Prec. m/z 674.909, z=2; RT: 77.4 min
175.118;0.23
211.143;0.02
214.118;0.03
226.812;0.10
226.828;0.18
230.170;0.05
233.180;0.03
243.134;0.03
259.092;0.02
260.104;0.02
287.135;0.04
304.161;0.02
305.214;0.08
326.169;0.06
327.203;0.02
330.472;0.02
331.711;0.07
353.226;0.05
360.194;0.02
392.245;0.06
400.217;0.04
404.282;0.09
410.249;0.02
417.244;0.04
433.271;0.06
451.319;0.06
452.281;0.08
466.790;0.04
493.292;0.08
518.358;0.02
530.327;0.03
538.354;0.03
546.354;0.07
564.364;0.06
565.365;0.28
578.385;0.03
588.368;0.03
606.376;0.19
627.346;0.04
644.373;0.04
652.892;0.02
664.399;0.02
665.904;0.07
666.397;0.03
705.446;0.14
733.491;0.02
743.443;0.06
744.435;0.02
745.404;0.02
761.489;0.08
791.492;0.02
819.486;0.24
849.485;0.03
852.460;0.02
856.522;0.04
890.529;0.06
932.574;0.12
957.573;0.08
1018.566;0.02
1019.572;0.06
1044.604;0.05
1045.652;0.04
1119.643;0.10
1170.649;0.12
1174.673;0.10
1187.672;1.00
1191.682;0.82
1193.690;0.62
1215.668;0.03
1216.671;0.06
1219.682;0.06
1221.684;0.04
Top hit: [TMTpro]-STIVNLLER - firm
Modified residues: a TMTpro tag on the N-terminus
Theoretical neutral mass: 1347.8047 Da
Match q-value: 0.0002
Source protein: ABC transporter, nucleotide binding/ATPase protein (ygaD, Q6MRD0)
Protein positions: 376-384
Species: Bdellovibrio bacteriovorus
Assignments:
- 819.486: b5
- 175.118: y1
- 606.376: b3
- 705.446: b4
- 932.574: b6
- 305.214: tag ion
- 957.573: y8
- 493.292: b2
- 665.904: precursor-H2O++
- 743.443: y6
- 392.245: b1
- 856.522: y7
- 287.135: y2-NH3
- 1045.652: b7
- 627.346: y5-NH3
- 400.217: y3-NH3
- 417.244: y3
- 644.373: y5
- 666.397: precursor-NH3++
- 588.368: b3-H2O
- 530.327: y4
- 578.385: a3
- 304.161: y2
- 327.203: int(IVN)
- 791.492: a5

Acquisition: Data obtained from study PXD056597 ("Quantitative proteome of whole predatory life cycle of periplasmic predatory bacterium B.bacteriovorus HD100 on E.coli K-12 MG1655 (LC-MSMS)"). The sample is from Bdellovibrio bacteriovorus HD100. Sample conditions: strain: HD100 and K-12 MG1655; material: cell pellet; genotype: wild type; medium: Ca/HEPES buffer. Proteolysis: trypsin. Source instrument: Orbitrap Fusion Lumos.